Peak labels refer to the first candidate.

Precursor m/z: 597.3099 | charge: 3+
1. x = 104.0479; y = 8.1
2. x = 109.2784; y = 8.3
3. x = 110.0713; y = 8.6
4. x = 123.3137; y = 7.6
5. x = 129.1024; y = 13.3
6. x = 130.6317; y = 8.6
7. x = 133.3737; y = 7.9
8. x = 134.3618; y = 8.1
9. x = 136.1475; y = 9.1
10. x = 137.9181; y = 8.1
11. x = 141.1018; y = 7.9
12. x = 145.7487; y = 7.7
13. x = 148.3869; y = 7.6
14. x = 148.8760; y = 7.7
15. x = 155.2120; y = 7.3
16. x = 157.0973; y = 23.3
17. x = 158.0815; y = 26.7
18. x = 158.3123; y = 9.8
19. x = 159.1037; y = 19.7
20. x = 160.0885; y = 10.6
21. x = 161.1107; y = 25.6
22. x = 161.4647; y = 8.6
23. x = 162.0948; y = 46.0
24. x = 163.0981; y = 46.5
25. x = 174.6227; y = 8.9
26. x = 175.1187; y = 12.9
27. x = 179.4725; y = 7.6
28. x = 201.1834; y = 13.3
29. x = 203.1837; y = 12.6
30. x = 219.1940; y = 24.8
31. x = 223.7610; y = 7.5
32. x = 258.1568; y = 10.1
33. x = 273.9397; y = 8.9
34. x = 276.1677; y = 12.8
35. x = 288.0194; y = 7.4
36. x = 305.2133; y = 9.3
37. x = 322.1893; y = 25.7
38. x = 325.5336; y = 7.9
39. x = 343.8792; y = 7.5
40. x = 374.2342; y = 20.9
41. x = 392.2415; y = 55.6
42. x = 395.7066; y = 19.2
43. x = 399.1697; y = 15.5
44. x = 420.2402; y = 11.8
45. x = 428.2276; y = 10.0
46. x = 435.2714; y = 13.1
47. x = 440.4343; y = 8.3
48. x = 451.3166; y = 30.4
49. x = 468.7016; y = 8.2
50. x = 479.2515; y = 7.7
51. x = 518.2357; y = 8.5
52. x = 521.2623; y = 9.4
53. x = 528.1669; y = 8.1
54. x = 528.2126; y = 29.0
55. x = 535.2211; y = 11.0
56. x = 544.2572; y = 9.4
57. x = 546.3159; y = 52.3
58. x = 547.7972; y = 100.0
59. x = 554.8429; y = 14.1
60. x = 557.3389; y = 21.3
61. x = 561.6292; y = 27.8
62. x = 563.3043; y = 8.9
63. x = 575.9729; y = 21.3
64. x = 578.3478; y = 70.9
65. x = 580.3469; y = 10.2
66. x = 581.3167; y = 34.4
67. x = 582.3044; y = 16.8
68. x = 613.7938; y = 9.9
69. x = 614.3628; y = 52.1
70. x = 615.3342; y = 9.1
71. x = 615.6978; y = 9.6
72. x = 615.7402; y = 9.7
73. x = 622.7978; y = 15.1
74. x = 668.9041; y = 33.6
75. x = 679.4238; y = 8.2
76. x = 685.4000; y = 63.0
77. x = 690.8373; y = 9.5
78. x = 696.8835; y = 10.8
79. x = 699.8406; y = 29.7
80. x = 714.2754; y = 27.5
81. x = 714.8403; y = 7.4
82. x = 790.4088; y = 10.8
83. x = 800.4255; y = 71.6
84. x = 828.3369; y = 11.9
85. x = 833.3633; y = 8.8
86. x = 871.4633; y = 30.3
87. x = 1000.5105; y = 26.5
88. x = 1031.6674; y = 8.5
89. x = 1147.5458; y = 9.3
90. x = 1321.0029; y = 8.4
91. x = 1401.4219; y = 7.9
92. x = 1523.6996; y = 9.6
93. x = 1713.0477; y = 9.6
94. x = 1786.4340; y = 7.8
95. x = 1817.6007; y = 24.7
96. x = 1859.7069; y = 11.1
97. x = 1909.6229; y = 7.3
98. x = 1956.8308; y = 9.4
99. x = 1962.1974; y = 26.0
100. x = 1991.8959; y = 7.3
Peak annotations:
175.12,y_1
276.17,y_2
557.34,y_5
614.36,y_6
685.40,y_7
800.43,y_8
871.46,y_9
1000.51,y_10
1147.55,y_11
622.80,y_12^2
699.84,y_14^2
392.24,b_1
546.32,b_3
790.41,b_5
258.16,y_2-H2O
613.79,y_12-H2O^2
690.84,y_14-H2O^2
575.97,precursor-CH4SO^3
399.17,internal PGPM(ox)
528.21,internal PGPM(ox)E
305.21,cleaved tag
Proposed peptide: (itraq8)-SPGPM(ox)EADAGPLATR - 98%
Calculated mass: 1788.8983 Da
Share of listed intensity explained: 32%
Cleavages seen: 11 of 14
Precursor neutral mass: 1788.908 Da

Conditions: Species sampled: Phaeodactylum tricornutum. Recorded for this sample: material: cells; fraction: fraction 4. Analysis was carried out on LTQ Orbitrap Velos.